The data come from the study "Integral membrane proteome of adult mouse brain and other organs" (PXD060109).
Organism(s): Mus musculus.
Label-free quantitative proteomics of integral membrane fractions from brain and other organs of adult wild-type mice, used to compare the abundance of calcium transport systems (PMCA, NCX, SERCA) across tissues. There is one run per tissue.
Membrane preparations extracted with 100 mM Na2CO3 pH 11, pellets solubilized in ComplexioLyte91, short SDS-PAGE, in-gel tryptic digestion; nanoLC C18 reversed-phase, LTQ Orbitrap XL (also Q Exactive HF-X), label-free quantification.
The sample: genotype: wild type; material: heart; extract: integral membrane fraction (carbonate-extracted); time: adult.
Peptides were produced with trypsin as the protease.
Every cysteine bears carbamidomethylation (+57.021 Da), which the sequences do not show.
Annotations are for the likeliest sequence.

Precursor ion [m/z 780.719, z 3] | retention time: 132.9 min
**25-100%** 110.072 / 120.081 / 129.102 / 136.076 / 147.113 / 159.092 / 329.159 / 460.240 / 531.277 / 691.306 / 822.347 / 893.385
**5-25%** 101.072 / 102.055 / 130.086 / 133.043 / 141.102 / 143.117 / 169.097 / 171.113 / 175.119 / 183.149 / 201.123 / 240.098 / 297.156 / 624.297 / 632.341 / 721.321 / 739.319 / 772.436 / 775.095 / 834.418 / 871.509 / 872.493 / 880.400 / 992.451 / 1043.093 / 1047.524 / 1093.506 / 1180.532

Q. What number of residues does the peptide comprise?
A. 23 residues.

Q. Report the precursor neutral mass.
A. First m/z − 1.00728, then × 3: 2339.135 Da.

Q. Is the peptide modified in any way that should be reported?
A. None.

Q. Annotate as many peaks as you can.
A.
ion	m/z
y4	460.240
y8	893.385
imm W	159.092
y1-H2O	129.102
y6	691.306
y7	822.347
imm Y	136.076
y5	531.277
y1	147.113
b3	329.159
y9	992.451
y11	1180.532
imm C(cam)	133.043
y10	1093.506
b11	1047.524
int(AP)	169.097
int(AP-CO)	141.102
b8	834.418
imm E	102.055
int(GI-CO)	143.117
y1-NH3	130.086
int(LS)	201.123
int(GI)	171.113

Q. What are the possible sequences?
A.
1. AAWYTAGIVGGLSTVAMCAPSEK, confident

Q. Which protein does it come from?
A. Growth hormone-inducible transmembrane protein (Ghitm, Q91VC9), residues 219 to 241.

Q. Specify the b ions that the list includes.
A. b3, b8 and b11.